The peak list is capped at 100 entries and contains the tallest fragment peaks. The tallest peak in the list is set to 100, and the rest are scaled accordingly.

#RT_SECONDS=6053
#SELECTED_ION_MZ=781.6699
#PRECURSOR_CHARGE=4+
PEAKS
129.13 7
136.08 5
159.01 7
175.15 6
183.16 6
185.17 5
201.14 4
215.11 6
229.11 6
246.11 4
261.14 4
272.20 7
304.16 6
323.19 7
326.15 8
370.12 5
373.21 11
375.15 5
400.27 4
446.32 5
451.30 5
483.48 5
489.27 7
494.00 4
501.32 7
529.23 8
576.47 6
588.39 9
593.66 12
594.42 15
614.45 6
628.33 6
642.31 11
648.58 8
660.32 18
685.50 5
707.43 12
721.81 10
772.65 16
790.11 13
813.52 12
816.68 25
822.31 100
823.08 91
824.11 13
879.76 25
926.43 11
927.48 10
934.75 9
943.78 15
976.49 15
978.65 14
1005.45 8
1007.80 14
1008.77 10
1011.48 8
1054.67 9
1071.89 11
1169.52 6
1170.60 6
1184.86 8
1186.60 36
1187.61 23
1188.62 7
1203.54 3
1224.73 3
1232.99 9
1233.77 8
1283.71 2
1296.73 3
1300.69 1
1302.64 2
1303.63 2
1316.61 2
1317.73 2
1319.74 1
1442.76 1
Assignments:
175.15,y1
272.20,y2
373.21,y3
501.32,y4
614.45,y5
685.50,y6
813.52,y7
926.43,y8
1054.67,y9
648.58,y11++
1442.76,y12
721.81,y12++
772.65,y13++
879.76,y15++
943.78,y16++
1007.80,y17++
1071.89,y18++
790.11,y20+++
1232.99,y21++
822.31,y21+++
446.32,b5
660.32,b7
934.75,y16-H2O++
642.31,b7-H2O
246.11,a3
Peptide call: AAMGDLTPPQQQQLTTFLQQLQALKTPR (confidence 0.99)
PTMs: none | Molecular formula: C137H227N39O42S | Explained intensity: 41% | Backbone bonds with an ion: 19 of 27 | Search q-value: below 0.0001 | Precursor neutral mass: 3122.650 Da | Order taken from the database: A1-D5, L6-T7, P9-Q10, L14-T15, L18-Q19

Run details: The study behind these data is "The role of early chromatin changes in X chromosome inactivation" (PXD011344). Sample species: Mus musculus. The sample: strain: TX1072 female embryonic stem cell line or derived clone; material: embryonic stem cell nuclear extract; extract: anti-FLAG immunoprecipitation, on-bead digest. Enzyme used for proteolysis: trypsin. Instrument = Orbitrap Fusion; fragmentation = HCD. Fragment tolerance: 0.5 m/z.